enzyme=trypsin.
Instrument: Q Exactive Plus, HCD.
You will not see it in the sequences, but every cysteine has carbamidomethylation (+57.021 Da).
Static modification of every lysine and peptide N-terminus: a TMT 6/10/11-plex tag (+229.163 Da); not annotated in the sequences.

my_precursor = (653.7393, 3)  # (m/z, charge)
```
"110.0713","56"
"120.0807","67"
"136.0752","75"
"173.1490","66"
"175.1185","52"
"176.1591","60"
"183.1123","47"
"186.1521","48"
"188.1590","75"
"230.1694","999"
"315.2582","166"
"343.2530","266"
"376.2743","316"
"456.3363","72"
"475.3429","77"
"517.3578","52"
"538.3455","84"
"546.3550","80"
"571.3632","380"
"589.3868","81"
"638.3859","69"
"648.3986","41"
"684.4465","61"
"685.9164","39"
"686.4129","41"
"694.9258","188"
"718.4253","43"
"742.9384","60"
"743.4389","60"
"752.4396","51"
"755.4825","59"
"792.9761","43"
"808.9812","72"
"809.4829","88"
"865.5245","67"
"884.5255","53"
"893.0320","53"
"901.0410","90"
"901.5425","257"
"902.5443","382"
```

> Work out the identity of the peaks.
230.1694 -> cleaved tag, 315.2582 -> a1, 343.2530 -> b1, 376.2743 -> y1, 456.3363 -> b2, 475.3429 -> y2, 538.3455 -> y5++, 571.3632 -> b3, 589.3868 -> y3, 638.3859 -> y7++, 684.4465 -> b4, 685.9164 -> b8++, 686.4129 -> y8-NH3++, 694.9258 -> y8++, 718.4253 -> y4, 742.9384 -> b9++, 743.4389 -> y9-H2O++, 752.4396 -> y9++, 755.4825 -> b5, 808.9812 -> y10++, 809.4829 -> y10++ 13C, 884.5255 -> b6

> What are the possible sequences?
LLDIAEKENVK
Reliability: confident, 99%

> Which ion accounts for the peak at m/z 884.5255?
m/z 884.5255: b6, the first 6 residues (LLDIAE), charge 1+.

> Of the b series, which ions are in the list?
b1, b2, b3, b4, b5, b6, b8 and b9.